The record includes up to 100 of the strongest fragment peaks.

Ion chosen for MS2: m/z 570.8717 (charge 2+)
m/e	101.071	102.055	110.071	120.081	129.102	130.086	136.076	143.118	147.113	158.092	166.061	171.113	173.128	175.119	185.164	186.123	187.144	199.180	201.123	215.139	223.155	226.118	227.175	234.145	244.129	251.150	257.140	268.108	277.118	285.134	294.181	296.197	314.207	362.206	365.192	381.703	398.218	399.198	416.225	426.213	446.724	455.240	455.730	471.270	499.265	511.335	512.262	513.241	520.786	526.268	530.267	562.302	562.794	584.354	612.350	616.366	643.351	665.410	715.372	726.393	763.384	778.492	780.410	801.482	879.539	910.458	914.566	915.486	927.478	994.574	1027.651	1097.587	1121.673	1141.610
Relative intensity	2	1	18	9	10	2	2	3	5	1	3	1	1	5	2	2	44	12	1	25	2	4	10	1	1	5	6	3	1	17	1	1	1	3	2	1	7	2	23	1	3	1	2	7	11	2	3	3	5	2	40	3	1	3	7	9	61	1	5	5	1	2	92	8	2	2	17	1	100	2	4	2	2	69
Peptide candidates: {"LLLGKPLATSK": 0.90}
Share of listed intensity explained: 11% | Backbone bonds with an ion: 6 of 10 | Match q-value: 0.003 | Observed mass: 1139.729 Da
Peak assignments: y1-H2O (129.102) | y1-NH3 (130.086) | y1 (147.113) | a2 (199.180) | b2 (227.175) | y2 (234.145) | y6 (616.366) | y8 (801.482) | y9 (914.566) | y10 (1027.651)

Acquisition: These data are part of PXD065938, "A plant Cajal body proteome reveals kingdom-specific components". The sample under study is from Nicotiana benthamiana. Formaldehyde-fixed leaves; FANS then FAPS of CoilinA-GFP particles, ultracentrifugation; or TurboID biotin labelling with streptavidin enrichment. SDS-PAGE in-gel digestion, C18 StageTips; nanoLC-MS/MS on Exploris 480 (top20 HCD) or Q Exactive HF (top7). Sample conditions: material: leaf nuclear fractions and isolated Cajal bodies; extract: fluorescence-activated sorted nuclei and particles, crosslink reversed; method: label-free, Orbitrap Exploris 480, top20 HCD; pooled peak list. Proteins were cut into peptides with trypsin. Charge deconvolution was applied to those fragments whose charge was readable.